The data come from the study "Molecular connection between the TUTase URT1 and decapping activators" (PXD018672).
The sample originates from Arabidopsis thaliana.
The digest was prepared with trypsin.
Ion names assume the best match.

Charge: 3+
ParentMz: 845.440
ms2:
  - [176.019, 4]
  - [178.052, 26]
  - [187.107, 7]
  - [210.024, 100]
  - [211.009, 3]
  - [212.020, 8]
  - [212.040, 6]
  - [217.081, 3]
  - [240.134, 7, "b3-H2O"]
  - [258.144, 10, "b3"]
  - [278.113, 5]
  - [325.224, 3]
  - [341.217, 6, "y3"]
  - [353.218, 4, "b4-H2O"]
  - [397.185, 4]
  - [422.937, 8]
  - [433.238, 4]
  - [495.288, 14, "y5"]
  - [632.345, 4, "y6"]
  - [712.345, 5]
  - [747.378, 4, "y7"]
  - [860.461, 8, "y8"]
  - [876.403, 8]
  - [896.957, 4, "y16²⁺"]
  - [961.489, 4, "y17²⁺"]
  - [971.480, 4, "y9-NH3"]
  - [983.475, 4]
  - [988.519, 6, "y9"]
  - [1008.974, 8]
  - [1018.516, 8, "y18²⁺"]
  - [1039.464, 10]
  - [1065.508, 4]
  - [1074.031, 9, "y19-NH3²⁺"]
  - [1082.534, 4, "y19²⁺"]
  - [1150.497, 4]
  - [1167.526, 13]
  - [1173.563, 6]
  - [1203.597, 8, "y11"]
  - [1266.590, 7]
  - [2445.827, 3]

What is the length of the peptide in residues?
23 residues long.

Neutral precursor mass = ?
2533.298 Da, the result of (m/z minus 1.00728) times 3.

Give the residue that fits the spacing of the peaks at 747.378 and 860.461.
Difference 113.083, in line with leucine or isoleucine (L/I) (residue mass 113.084).

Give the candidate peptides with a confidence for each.
GLSIQNESKFNLSQQIDHPGPPK - 99%

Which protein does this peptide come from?
UTP:RNA uridylyltransferase 1 (URT1, O64642), residues 295 to 317 (other genes whose proteins hold it: 3).

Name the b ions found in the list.
b3.